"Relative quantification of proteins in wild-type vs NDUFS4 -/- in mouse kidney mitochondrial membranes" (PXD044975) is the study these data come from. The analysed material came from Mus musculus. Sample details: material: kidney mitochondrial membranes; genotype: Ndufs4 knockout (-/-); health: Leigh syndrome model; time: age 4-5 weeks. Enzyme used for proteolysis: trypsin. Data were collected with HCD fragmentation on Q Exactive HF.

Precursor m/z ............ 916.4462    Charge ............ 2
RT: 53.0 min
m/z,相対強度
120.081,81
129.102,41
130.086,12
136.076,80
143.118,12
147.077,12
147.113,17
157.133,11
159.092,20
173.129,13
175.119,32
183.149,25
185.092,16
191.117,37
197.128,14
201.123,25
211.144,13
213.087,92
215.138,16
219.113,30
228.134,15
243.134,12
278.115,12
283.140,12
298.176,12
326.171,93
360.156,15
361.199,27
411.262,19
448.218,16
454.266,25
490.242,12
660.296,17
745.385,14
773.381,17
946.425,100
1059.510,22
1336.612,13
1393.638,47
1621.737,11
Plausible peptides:
1. IPDIGGGYIPTEEEWR (prob. 99%)
PTMs: none; Calculated mass: 1830.8788 Da; Precursor error: -0.5 ppm; Bonds covered: 9 of 15; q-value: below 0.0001; Species: Mus musculus; Neutral mass: 1830.878 Da; Specificity: one end was not made by the enzyme; Order not shown by the fragments: I1-P2, G6-Y8, P10-E13
Fragment annotation: 136.076 [immonium Y]; 159.092 [immonium W]; 175.119 [y1+]; 183.149 [a2+]; 185.092 [internal-PD-CO]; 211.144 [b2+]; 213.087 [internal-PD]; 228.134 [internal-IGG]; 278.115 [internal-GGY]; 298.176 [a3+]; 326.171 [b3+]; 361.199 [y2+]; 490.242 [y3+]; 660.296 [y11-NH3++]; 745.385 [a8+]; 773.381 [b8+]; 946.425 [y7+]; 1059.510 [y8+]; 1336.612 [y11+]; 1393.638 [y12+]; 1621.737 [y14+]